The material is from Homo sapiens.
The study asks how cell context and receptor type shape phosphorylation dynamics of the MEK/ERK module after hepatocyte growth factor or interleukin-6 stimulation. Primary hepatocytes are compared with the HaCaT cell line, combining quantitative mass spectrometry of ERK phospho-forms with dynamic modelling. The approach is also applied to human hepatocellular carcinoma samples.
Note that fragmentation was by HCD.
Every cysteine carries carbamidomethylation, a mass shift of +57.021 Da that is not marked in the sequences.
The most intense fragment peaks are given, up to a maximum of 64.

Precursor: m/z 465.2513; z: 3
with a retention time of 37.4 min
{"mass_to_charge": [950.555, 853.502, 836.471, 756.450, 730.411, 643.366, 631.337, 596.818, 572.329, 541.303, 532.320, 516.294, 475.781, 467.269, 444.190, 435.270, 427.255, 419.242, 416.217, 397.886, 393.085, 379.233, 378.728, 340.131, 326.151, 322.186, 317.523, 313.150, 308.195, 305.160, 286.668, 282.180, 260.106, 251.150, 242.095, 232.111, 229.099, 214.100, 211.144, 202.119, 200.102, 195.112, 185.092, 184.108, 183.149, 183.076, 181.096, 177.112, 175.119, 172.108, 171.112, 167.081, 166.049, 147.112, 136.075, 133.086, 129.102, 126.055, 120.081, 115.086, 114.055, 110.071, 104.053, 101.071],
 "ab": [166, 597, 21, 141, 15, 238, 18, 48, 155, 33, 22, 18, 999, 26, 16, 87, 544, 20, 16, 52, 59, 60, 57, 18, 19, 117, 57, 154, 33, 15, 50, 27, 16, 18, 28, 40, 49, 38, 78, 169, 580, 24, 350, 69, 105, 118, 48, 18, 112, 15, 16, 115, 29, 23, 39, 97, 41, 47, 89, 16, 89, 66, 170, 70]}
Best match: [Acetyl]-AAQMPPLAHIFR (confident)
Monoisotopic mass: 1392.7336 Da; Matched intensity: 85%; Backbone bonds with an ion: 11 of 11; Protein's organism: Homo sapiens; Residues the ladder does not order: none
Interpreted peaks: [(101.071, "Imm-Q"), (104.053, "Imm-M"), (110.071, "Imm-H"), (114.055, "b1+"), (120.081, "Imm-F"), (167.081, "b2-H2O+"), (172.108, "int. AQ-CO"), (175.119, "y1+"), (183.149, "int. PL-CO"), (185.092, "b2+"), (195.112, "int. PP"), (200.102, "int. AQ"), (211.144, "int. PL"), (229.099, "int. MP"), (232.111, "int. QM-CO"), (251.150, "int. HI"), (260.106, "int. QM"), (282.180, "int. PLA"), (286.668, "y4++"), (305.160, "y2-NH3+"), (308.195, "int. PPL"), (313.150, "b3+"), (322.186, "y2+"), (326.151, "int. MPP"), (378.728, "y6++"), (379.233, "int. PPLA"), (419.242, "int. PLAH"), (427.255, "y7++"), (435.270, "y3+"), (444.190, "b4+"), (467.269, "y8-NH3++"), (475.781, "y8++"), (516.294, "int. PPLAH"), (532.320, "int. PLAHI"), (541.303, "y9++"), (572.329, "y4+"), (596.818, "y10-NH3++"), (643.366, "y5+"), (756.450, "y6+"), (836.471, "y7-NH3+"), (853.502, "y7+"), (950.555, "y8+")]